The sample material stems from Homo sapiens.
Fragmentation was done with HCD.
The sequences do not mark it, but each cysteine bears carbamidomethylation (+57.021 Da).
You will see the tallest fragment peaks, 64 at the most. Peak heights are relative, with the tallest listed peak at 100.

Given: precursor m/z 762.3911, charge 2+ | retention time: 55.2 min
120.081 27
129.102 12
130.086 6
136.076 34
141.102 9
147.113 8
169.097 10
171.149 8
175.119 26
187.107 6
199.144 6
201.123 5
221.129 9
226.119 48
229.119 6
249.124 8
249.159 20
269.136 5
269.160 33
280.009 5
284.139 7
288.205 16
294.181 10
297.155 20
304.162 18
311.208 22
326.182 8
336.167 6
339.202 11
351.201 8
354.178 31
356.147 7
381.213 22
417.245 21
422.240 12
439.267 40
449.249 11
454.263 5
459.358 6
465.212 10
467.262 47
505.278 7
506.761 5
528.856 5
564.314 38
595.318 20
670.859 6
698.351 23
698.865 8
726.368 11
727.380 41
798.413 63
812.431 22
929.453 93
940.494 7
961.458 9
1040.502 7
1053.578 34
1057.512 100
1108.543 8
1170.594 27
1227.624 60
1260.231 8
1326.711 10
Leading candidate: AGPAGLQMAYFLQ[Deamidated]R - 0.99
PTMs: deamidation on Q13; Elemental formula: C69H106N18O19S; Calculated monoisotopic mass: 1522.7602 Da; Bond coverage: 12 of 13; Organism: Homo sapiens
Ions assigned: imm F = 120.08, imm Y = 136.08, PA-CO internal = 141.10, PA internal = 169.10, y1 = 175.12, b3 = 226.12, a4 = 269.16, b4 = 297.16, y2 = 304.16, a5 = 326.18, b5-H2O = 336.17, PAGL internal = 339.20, b5 = 354.18, y3 = 417.25, a6 = 439.27, b6-H2O = 449.25, b6 = 467.26, y4 = 564.31, b7 = 595.32, y12^2 = 698.35, b8 = 726.37, y5 = 727.38, y6 = 798.41, y7 = 929.45, y8-NH3 = 1040.50, y8 = 1057.51, y9 = 1170.59, y10 = 1227.62